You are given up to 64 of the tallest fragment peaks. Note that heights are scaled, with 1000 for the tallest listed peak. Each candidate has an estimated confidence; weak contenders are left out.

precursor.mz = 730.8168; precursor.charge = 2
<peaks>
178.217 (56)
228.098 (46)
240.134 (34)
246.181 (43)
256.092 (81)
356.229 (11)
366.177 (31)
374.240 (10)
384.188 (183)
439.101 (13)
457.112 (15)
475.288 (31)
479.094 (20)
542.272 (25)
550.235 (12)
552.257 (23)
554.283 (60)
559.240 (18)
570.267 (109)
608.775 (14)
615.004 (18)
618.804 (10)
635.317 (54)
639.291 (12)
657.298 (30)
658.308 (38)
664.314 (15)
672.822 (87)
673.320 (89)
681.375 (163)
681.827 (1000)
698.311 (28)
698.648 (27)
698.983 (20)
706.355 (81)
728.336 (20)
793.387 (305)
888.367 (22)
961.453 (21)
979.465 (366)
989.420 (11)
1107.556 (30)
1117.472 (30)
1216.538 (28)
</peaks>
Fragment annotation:
246.181  y2
374.240  y3
475.288  y4
635.317  y5
706.355  y6
793.387  y7
979.465  y8
1107.556  y9
554.283  y9++
618.804  y10++
356.229  y3-H2O
961.453  y8-H2O
256.092  b3-H3PO4
384.188  b4-H3PO4
570.267  b5-H3PO4
657.298  b6-H3PO4
728.336  b7-H3PO4
888.367  b8-H3PO4
989.420  b9-H3PO4
1117.472  b10-H3PO4
559.240  b10-H3PO4++
1216.538  b11-H3PO4
608.775  b11-H3PO4++
681.827  prec-H3PO4++
Best candidate: GS[Phospho]EKWSAC[Carbamidomethyl]TQVK, probability 99%
PTMs: phosphorylation on S2 and carbamidomethylation on C8
Precursor error: +1.6 ppm
Matched intensity: 77%
Cleavages seen: 9 of 11
Organism: Mus musculus

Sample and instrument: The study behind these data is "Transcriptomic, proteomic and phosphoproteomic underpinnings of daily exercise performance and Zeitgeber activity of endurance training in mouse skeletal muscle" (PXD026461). The sample was obtained from Mus musculus.